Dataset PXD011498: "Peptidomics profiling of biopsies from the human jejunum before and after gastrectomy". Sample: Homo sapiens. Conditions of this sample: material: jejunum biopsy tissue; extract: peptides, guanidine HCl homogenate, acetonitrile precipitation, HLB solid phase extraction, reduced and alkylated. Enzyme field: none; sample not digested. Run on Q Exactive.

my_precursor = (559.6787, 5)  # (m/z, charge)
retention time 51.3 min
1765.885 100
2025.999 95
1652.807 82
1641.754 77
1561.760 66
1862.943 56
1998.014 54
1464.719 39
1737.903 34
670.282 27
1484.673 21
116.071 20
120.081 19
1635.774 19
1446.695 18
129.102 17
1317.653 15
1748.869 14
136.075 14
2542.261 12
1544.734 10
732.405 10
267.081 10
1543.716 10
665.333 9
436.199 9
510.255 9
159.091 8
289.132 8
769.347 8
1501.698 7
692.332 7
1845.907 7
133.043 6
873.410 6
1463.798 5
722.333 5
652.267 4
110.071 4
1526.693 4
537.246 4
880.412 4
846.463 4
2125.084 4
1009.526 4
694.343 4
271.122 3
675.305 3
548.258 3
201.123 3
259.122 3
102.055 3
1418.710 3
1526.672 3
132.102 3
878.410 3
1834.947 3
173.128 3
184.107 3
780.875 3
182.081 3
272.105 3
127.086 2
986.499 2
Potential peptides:
  FLRWKDYNC[+57.0215]NVRLPYVC[+57.0215]KFTD [very likely, 90%]
Formula: C128H188N34O33S2; Precursor error: +1.8 ppm; Matched intensity: 59%; Source protein: Regenerating islet-derived protein 3-alpha (REG3A, Q06141); Protein's organism: Homo sapiens; Measured neutral mass: 2793.357 Da
Explained peaks:
120.081 imm. F
133.043 imm. C(cam)
136.075 imm. Y
159.091 imm. W
289.132 internal C[+57.0215]K
436.199 internal C[+57.0215]KF
510.255 y4
537.246 internal C[+57.0215]KFT
652.267 y5-H2O
670.282 y5
769.347 y6
846.463 b6
1009.526 b7
1635.774 b12-NH3
1652.807 b12
1737.903 a13
1748.869 b13-NH3
1765.885 b13
1834.947 a14
1845.907 b14-NH3
1862.943 b14
1998.014 a15
2025.999 b15
2125.084 b16
2542.261 b19-H2O